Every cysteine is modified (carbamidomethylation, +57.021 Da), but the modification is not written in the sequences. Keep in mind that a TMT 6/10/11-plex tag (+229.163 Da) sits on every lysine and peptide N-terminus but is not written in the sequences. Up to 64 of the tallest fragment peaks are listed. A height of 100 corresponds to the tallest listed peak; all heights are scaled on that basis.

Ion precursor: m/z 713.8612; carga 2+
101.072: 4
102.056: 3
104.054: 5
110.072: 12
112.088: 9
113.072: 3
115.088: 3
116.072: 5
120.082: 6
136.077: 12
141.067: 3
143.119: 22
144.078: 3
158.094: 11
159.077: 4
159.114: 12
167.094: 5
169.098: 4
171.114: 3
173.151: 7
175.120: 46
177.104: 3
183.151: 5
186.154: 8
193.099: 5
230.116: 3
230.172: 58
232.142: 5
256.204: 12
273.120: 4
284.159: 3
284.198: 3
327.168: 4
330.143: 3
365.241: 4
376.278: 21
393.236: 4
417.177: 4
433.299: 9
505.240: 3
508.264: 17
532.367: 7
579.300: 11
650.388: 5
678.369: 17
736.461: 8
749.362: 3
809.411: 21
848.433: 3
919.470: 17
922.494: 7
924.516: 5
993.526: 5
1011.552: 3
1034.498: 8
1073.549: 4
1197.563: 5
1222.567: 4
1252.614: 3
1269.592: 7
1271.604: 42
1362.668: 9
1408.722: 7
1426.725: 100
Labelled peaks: 175.120 y1, 505.240 y5, 749.362 y7, 848.433 y8, 919.470 y9, 1034.498 y10, 393.236 b1, 508.264 b2, 579.300 b3, 678.369 b4, 809.411 b5, 922.494 b6, 993.526 b7, 1252.614 b10, 158.094 y1-NH3, 273.120 y2-NH3, 330.143 y3-NH3, 417.177 y4-NH3, 365.241 a1, 1426.725 p, 104.054 immonium M, 112.088 immonium R-NH3, 136.077 immonium Y, 230.172 cleaved tag
ID: YDAVMIASGDR
Probability: 0.99
Molecular formula: C58[13C]4H100N15[15N]O20S; Theoretical neutral mass: 1425.7125 Da; Error: -3.3 ppm; Cleavages seen: 8 of 10; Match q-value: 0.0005; Protein's organism: Cupriavidus necator; Neutral mass: 1425.708 Da

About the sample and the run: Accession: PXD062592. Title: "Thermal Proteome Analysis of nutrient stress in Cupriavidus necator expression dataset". The biological source of the sample is Cupriavidus necator H16. Experimental condition: strain: H16; material: cells. Protease for the digest: trypsin. Spectra were acquired on Q Exactive. Fragment peaks have been charge-reduced to 1+ wherever their charge could be determined.